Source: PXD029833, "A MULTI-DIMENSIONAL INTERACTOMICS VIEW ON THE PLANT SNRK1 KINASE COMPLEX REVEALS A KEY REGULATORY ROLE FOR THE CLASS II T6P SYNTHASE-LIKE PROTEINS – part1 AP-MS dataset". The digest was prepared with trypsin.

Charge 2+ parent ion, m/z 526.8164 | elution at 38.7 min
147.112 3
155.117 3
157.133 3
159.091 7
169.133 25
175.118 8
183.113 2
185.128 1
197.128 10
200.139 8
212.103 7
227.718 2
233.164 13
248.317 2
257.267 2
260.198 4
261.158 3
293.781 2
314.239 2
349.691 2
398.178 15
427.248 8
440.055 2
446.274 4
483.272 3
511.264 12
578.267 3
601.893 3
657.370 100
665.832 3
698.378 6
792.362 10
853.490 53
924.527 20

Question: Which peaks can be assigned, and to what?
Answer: y1 +K = 147.11, y2 +L = 260.20, y3 +W = 446.27, y5 +PN = 657.37, y7 +PV = 853.49, y7^2 = 427.25, y8 +A = 924.53, b2 +KA = 200.14, b2-NH3 = 183.11, internal PV-CO = 169.13, internal PV = 197.13, internal PN = 212.10, internal PNW = 398.18, internal PNWL = 511.26, Imm-W = 159.09

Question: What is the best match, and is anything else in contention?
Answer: KAPVPNWLK
Estimated confidence: 99%

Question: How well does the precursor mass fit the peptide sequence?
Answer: The theoretical m/z is 526.8162, which gives an error of +0.4 ppm.

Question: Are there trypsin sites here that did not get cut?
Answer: 1, on the C-terminal side of K1.

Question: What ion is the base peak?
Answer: The annotation at m/z 657.370 is y5, which stands for the last 5 residues (PNWLK), charge 1+.

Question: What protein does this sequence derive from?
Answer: (thale cress) hypothetical protein (AT9943_LOCUS5158, A0A7G2E802), residues 1096 to 1104 (other genes whose proteins hold it: 4).